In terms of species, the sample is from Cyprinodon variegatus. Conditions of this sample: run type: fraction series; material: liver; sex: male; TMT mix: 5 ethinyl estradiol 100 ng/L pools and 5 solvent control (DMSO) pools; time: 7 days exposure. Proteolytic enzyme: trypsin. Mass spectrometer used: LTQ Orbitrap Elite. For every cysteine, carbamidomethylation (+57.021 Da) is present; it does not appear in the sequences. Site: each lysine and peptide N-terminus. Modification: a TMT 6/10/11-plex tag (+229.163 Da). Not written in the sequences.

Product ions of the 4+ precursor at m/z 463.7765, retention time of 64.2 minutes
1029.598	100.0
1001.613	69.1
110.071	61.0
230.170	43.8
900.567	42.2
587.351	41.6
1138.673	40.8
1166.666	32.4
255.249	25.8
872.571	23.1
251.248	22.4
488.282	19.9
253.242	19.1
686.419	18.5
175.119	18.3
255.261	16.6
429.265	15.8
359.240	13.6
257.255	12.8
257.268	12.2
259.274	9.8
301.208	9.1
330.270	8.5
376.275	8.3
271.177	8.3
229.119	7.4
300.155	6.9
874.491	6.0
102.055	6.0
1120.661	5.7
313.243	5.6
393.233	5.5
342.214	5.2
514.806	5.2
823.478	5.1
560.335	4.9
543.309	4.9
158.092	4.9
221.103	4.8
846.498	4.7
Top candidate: AQNKEHVVEALR, probability 0.99
Modified residues: only the fixed ones
Formula: C75[13C]8H140N22[15N]2O23
Calculated monoisotopic mass: 1851.0732 Da
Bonds covered: 10 of 11
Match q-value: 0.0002
Neutral mass: 1851.077 Da
Peak assignments: 102.055 = immonium E; 110.071 = immonium H; 158.092 = y1-17; 175.119 = y1; 229.119 = internal-VE; 230.170 = whole tag; 271.177 = y2-17; 300.155 = internal-VEA; 301.208 = b1; 342.214 = y3-17; 359.240 = y3; 429.265 = b2; 488.282 = y4; 543.309 = b3; 587.351 = y5; 686.419 = y6; 823.478 = y7; 872.571 = a4; 900.567 = b4; 1138.673 = a6; 1166.666 = b6